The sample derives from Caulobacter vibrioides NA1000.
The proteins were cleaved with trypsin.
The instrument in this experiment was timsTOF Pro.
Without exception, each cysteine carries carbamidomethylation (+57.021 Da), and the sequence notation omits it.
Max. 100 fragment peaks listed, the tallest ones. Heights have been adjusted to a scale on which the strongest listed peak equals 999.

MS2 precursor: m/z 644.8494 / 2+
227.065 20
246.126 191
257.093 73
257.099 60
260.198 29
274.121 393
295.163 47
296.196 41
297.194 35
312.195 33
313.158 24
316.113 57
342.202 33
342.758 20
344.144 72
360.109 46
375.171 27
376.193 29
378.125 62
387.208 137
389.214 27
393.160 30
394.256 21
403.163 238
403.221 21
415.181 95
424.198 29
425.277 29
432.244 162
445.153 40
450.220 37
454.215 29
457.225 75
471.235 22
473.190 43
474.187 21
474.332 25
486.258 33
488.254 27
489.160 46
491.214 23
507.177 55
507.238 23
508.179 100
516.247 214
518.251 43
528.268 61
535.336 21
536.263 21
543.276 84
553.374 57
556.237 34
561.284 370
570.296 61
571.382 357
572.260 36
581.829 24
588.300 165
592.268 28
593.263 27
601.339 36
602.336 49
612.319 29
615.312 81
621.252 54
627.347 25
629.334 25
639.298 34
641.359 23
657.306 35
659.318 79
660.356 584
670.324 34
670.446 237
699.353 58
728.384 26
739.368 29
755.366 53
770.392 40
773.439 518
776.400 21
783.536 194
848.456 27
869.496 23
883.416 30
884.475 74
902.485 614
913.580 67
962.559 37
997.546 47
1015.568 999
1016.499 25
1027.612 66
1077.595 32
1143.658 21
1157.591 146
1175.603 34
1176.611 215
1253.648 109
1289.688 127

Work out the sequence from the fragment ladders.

The uncharged mass of the precursor at m/z 644.8494 (2+) is 1287.684 Da.

y series read C-terminus first; origin at water plus a proton (19.018):
y 432.244: +413.226 = a stretch of undetermined residues
y 561.284: +129.040 = E
y 660.356: +99.072 = V
y 773.439: +113.083 = L/I
y 902.485: +129.046 = E
y 1015.568: +113.083 = L/I
y 1175.603: +160.035 = C(+57.02)
From the last y ion to the intact peptide (MH+): 113.09 = L/I

b-ion ladder, read starting at the N-terminus, from a single proton (1.007):
b2 274.121: +273.114 = tentatively C(+57.02) + L/I, or S + W, order unknown
b3 387.208: +113.087 = L/I
b4 516.247: +129.039 = E
b5 629.334: +113.087 = L/I

Partial sequence: LCLELVE[413.226 Da]. L = Leu or Ile.

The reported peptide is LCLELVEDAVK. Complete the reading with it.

Gap 413.226 -> DAVK (413.227)
The whole peptide comes to 1287.674 Da, against 1287.684 measured.

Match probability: 99%
Ions assigned:
y9	1015.57
y8	902.49
y6	660.36
y7	773.44
b2	274.12
y5	561.28
int. CLE	403.16
b4	516.25
a2	246.13
y10(2+)	588.30
y4	432.24
y10-H2O	1157.59
b3	387.21
int. VEDA	415.18
y5-H2O	543.28
int. LVED	457.23
y8-H2O	884.48
int. VED	344.14
int. EDA	316.11
y9-H2O	997.55
a5	601.34
y10	1175.60
int. ELV	342.20
a4	488.25
b5	629.33